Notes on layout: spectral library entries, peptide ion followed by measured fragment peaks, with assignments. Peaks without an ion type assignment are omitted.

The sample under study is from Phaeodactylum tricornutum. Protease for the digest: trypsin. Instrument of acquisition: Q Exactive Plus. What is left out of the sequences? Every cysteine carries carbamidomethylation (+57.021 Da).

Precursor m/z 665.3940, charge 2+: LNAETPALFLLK
1102.654(20) "y10+"
1031.616(16) "y9+"
902.568(25) "y8+"
801.521(71) "y7+"
633.430(12) "y5+"
542.334(24) "internal-PALFL"
520.348(23) "y4+"
429.249(21) "internal-PALF"
373.281(14) "y3+"
315.129(12) "internal-NAE"
299.170(30) "b3+"
282.180(21) "internal-PAL"
260.196(12) "y2+"
228.134(100) "b2+"
211.107(30) "b2-NH3+"
200.139(23) "a2+"
147.112(35) "y1+"
130.086(17) "y1-NH3+"
129.102(49) "y1-H2O+"
120.081(78) "F immonium"
102.055(29) "E immonium"
ID confidence: 0.99

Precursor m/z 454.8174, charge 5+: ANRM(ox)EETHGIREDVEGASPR
920.912(15) "b16++"
827.881(6) "b14++"
784.361(6) "b7-CH4SO+"
778.348(27) "b13++"
747.320(6) "b6+"
643.331(21) "y12++"
616.308(6) "y6+"
614.281(28) "b16+++"
599.281(6) "y6-NH3+"
598.293(7) "y6-H2O+"
595.268(18) "b15+++"
519.235(99) "b13+++"
487.263(44) "y5+"
430.239(14) "y4+"
359.203(76) "y3+"
342.184(5) "b3+"
272.172(100) "y2+"
255.145(22) "y2-NH3+"
187.071(9) "internal-EG"
180.105(5) "y3++"
175.119(89) "y1+"
159.076(6) "internal-AS"
158.092(20) "a2+"
ID confidence: 0.99

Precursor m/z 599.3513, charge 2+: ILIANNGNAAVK
971.524(14) "y10+"
954.503(3) "y10-NH3+"
858.440(25) "y9+"
841.417(4) "y9-NH3+"
787.404(15) "y8+"
770.382(3) "y8-NH3+"
673.360(6) "y7+"
559.320(6) "y6+"
388.254(4) "y4+"
340.259(3) "b3+"
317.216(4) "y3+"
246.181(3) "y2+"
243.109(2) "internal-GNA"
227.175(49) "b2+"
199.180(54) "a2+"
186.087(3) "internal-AN"
185.128(6) "internal-IA"
171.112(2) "internal-AV"
157.133(7) "internal-IA-CO"
147.113(13) "y1+"
143.118(10) "internal-AV-CO"
130.086(7) "y1-NH3+"
129.102(24) "y1-H2O+"
87.056(4) "N immonium"
86.097(100) "L/I immonium"
84.081(22) "K-NH3 immonium"
ID confidence: 0.99

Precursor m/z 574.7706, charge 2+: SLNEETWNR
948.411(61) "y7+"
931.387(16) "y7-NH3+"
930.399(3) "y7-H2O+"
834.373(28) "y6+"
816.364(4) "y6-H2O+"
705.334(35) "y5+"
687.315(6) "y5-H2O+"
475.239(15) "y3+"
444.212(6) "b4+"
373.136(5) "internal-NEE"
315.166(6) "b3+"
289.162(9) "y2+"
272.135(5) "y2-NH3+"
244.093(17) "internal-NE"
228.135(6) "internal-LN"
226.082(10) "internal-NE-H2O"
216.098(8) "internal-NE-CO"
201.123(23) "b2+"
183.113(4) "b2-H2O+"
175.119(15) "y1+"
173.128(100) "a2+"
159.091(3) "W immonium"
ID confidence: 0.99

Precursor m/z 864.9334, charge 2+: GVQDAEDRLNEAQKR
1554.748(41) "b14+"
1427.665(13) "y12-NH3+"
1426.650(9) "b13+"
1409.621(3) "b13-NH3+"
1312.653(3) "y11-NH3+"
1298.609(3) "b12+"
1241.631(3) "y10-NH3+"
1227.560(19) "b11+"
1112.572(3) "y9-NH3+"
1098.509(3) "b10+"
997.555(3) "y8-NH3+"
871.393(4) "b8+"
858.480(10) "y7+"
856.424(80) "prec-NH3++"
855.929(22) "prec-H2O++"
840.474(2) "y7-H2O+"
745.393(8) "y6+"
714.348(7) "y12-NH3++"
665.346(92) "y11++"
656.835(7) "y11-NH3++"
565.307(23) "y9++"
507.792(91) "y8++"
502.310(28) "y4+"
499.279(7) "y8-NH3++"
303.212(4) "y2+"
286.187(3) "y2-NH3+"
285.154(4) "b3+"
244.092(11) "internal-QD"
175.118(100) "y1+"
158.092(4) "y1-NH3+"
157.096(3) "b2+"
129.102(24) "a2+"
ID confidence: 0.99

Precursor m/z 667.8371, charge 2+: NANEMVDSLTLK
1149.581(87) "y10+"
1132.557(19) "y10-NH3+"
1035.536(61) "y9+"
1017.526(13) "y9-H2O+"
906.493(100) "y8+"
775.455(90) "y7+"
676.386(72) "y6+"
659.323(21) "prec-NH3++"
561.363(27) "y5+"
429.172(26) "b4+"
412.143(11) "b4-NH3+"
375.131(11) "internal-NEM"
361.244(20) "y3+"
300.128(14) "b3+"
283.104(18) "b3-NH3+"
ID confidence: 0.99